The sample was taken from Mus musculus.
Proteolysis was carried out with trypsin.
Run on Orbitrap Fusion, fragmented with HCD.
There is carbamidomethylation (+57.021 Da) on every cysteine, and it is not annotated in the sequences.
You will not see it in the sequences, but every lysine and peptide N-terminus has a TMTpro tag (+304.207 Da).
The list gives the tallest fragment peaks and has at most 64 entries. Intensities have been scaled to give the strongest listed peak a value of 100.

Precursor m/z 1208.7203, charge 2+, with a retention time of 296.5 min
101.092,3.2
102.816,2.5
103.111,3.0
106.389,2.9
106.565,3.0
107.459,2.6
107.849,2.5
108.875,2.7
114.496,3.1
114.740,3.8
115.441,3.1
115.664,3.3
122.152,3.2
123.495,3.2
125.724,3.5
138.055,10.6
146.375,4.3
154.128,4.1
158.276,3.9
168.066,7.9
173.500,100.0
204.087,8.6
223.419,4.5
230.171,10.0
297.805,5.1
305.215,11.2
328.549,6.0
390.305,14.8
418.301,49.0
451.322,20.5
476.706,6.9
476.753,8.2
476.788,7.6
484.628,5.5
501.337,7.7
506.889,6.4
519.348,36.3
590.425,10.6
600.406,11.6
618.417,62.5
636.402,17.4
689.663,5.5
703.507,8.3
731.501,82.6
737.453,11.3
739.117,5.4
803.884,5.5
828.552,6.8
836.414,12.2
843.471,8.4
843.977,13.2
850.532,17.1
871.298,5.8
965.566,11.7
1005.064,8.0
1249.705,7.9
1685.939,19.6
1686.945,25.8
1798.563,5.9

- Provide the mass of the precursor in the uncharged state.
  The m/z less the proton mass (1.00728), all multiplied by 2, is 2415.426 Da.

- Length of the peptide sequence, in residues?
  Number of residues: 17.

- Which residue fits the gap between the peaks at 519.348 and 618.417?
  The step is 99.069; valine (V) has residue mass 99.068 and matches it.

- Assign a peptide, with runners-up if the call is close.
    LTVLPPELGNLDLTGQK (confidence 99%)

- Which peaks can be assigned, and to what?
  cleaved tag	305.215
a1	390.305
b1	418.301
y1	451.322
b2-H2O	501.337
b2	519.348
a3	590.425
b3-H2O	600.406
b3	618.417
y3	636.402
a4	703.507
b4	731.501
y4	737.453
b5	828.552
y13 2+	843.471
y13 2+ M+1	843.977
y5	850.532
y6	965.566
y9	1249.705
y13	1685.939
y13 M+1	1686.945

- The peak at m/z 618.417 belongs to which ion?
  At m/z 618.417 the ion is b3, which denotes the first 3 residues (LTV), charge 1+.

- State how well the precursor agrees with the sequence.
  The error is +1.1 ppm relative to the theoretical m/z of 1208.7190.

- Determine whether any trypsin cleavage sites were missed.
  Zero missed sites.